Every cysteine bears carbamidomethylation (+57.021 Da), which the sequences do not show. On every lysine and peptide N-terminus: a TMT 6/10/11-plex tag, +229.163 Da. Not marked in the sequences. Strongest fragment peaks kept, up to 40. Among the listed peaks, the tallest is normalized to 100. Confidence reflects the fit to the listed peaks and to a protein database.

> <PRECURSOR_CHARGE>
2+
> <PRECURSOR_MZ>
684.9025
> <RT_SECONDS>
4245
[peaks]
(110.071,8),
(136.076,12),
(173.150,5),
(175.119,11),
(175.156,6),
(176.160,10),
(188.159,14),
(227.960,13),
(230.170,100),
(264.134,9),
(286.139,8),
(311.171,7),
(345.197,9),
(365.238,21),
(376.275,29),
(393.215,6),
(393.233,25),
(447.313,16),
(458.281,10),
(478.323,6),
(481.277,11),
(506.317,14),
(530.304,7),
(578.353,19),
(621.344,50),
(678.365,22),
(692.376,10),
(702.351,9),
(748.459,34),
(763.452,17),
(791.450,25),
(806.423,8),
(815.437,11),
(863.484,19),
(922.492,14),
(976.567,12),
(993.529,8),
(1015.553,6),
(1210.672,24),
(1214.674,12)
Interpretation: YLDGIMAK (very high)
Chemical formula: C57[13C]8H107N11[15N]2O16S | Error: +1.2 ppm | Matched intensity: 69% | Bonds covered: 7 of 7 | From protein: FI07923p (Karybeta3, Q9VN44) | Protein positions: 482-489 | Protein's organism: Drosophila melanogaster | Observed mass: 1367.790 Da
Peak labels:
376.28 y1
447.31 y2
578.35 y3
748.46 y5
863.48 y6
976.57 y7
393.23 b1
506.32 b2
621.34 b3
678.37 b4
791.45 b5
922.49 b6
993.53 b7
365.24 a1
478.32 a2
763.45 a5
286.14 internal LDG
136.08 imm. Y
230.17 whole tag

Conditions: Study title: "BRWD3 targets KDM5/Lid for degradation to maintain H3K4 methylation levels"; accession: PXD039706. Sample origin: Drosophila melanogaster. Experimental condition: material: embryos; time: 18-24 h after egg laying; extract: anti-HA immunoprecipitation; mixed conditions: BRWD3-HA IP and Oregon-R control IP, 3 replicates each. Digestion was done with trypsin. Precursors were fragmented using HCD; instrument: Orbitrap Fusion.